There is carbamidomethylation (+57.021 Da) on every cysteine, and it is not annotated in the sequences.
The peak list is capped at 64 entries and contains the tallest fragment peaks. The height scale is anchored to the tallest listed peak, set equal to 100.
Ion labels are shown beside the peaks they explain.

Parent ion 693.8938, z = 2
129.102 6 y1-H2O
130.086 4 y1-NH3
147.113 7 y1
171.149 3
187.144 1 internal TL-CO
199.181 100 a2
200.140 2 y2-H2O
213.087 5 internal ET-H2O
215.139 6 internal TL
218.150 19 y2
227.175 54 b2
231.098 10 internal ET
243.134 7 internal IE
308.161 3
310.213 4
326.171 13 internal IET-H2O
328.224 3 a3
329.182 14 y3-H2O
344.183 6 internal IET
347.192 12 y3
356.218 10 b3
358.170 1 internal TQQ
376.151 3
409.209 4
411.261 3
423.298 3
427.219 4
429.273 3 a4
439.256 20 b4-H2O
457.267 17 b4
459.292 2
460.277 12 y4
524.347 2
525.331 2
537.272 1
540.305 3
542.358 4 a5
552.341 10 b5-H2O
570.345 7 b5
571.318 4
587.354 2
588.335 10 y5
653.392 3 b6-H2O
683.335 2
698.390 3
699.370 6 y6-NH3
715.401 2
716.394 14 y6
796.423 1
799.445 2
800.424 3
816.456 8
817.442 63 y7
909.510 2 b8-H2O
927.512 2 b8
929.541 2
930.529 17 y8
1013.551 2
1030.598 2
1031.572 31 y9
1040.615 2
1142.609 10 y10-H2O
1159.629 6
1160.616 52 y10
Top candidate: IIETLTQQLQ[Deamidated]AK
Estimated confidence: secure, 99%
Modifications: deamidation on Q10; Elemental formula: C61H107N15O21; Theoretical neutral mass: 1385.7766 Da; Precursor error: -2.6 ppm; Intensity explained: 88%; Backbone bonds with an ion: 10 of 11; Protein: Prefoldin subunit 2 (PFDN2, Q9UHV9); Residues: 100-111

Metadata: Species: Homo sapiens. Protease for the digest: trypsin. These are HCD spectra.